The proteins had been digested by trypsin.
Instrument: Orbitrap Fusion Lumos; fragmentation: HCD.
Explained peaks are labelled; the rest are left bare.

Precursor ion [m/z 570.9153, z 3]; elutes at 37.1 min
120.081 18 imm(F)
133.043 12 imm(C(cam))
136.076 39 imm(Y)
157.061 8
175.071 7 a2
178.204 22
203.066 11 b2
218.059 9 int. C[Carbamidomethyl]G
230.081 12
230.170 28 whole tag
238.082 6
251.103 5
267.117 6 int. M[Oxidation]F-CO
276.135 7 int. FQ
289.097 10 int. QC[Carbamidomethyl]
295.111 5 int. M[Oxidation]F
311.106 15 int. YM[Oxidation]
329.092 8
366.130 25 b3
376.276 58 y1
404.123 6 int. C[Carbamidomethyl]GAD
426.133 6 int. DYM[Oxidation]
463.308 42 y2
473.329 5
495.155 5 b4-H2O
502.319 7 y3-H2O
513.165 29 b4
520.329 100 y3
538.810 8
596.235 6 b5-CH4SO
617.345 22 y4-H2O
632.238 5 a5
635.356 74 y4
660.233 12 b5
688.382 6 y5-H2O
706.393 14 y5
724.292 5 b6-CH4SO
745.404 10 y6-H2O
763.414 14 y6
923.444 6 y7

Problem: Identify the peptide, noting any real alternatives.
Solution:
- SDYM[Oxidation]FQC[Carbamidomethyl]GADGSK[TMT6plex], probability 99%

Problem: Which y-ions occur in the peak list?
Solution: y1, y2, y3, y4, y5, y6 and y7.